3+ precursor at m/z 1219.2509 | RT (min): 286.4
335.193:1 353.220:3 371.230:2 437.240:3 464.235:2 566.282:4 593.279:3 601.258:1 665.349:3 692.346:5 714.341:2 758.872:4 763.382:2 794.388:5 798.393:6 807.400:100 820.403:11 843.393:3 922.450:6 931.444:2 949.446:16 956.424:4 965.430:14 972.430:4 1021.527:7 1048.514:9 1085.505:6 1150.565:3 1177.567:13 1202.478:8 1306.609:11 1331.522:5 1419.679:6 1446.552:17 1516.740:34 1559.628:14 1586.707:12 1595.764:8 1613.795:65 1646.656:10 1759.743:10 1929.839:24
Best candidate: LGLSIDEDDEELRAEEDLPPLEEVEGAVEETSK [99%]
Modifications: none
Formula: C154H247N37O65
Monoisotopic mass: 3654.7160 Da
Matched intensity: 79%
Bond coverage: 16 of 32
Species: Toxoplasma gondii
Neutral mass: 3654.731 Da
Residues whose order the peaks leave open: L1-S4, D6-D17, T31-K33
Peak assignments:
mz,ion
335.193,y3
464.235,y4
593.279,y5
692.346,y6
763.382,y7
820.403,y8
949.446,y9
1048.514,y10
1177.567,y11
1306.609,y12
1419.679,y13
1516.740,y14
758.872,y14^2
1613.795,y15
807.400,y15^2
1586.707,y28^2
371.230,b4
1929.839,b17
965.430,b17^2
931.444,y9-H2O
1595.764,y15-H2O
798.393,y15-H2O^2
353.220,b4-H2O
956.424,b17-H2O^2
437.240,internal PPLE
566.282,internal PPLEE
665.349,internal PPLEEV

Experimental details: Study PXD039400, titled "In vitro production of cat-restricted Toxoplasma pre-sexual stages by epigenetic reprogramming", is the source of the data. Species listed for the study: Homo sapiens and Toxoplasma gondii RH. Sample details: strain: RH AP2XII-1 mAID / AP2XI-2 mAID; material: infected human foreskin fibroblast cells; genotype: AP2XII-1 and AP2XI-2 conditional double knockdown (auxin-inducible degron); treatment: indole-3-acetic acid (AP2 depletion); time: 48 h; medium: DMEM with 10% fetal bovine serum. The proteins had been digested by trypsin. The instrument was Q Exactive HF.